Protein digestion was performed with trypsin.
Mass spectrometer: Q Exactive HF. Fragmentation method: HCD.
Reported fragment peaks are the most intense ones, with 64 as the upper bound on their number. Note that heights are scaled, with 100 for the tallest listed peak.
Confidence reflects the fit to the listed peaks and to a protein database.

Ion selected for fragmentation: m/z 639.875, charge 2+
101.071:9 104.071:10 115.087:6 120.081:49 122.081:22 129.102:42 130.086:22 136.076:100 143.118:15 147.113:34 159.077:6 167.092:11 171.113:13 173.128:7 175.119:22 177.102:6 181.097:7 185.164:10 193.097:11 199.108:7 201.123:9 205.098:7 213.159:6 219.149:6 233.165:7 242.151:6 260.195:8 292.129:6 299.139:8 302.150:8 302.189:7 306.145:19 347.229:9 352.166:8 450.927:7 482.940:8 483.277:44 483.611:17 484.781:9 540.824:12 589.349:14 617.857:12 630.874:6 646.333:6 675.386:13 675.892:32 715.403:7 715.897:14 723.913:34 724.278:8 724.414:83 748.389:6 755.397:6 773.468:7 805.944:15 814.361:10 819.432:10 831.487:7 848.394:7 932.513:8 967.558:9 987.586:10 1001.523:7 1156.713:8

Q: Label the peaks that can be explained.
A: y1-H2O at 129.102, y1 at 147.113, y1-NH3 at 130.086, y10²⁺ at 589.349, a2 at 171.113, y9²⁺ at 540.824, b7 at 819.432, y8 at 967.558, y3 at 347.229, b8 at 932.513, y2 at 260.195, y7 at 773.468, b2 at 199.108, b9-H2O at 1001.523, b2-H2O at 181.097, b6 at 748.389, p-H2O²⁺ at 630.874

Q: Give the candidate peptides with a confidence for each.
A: TPLH[Carbamidomethyl]EIALSIK
Estimated confidence: strong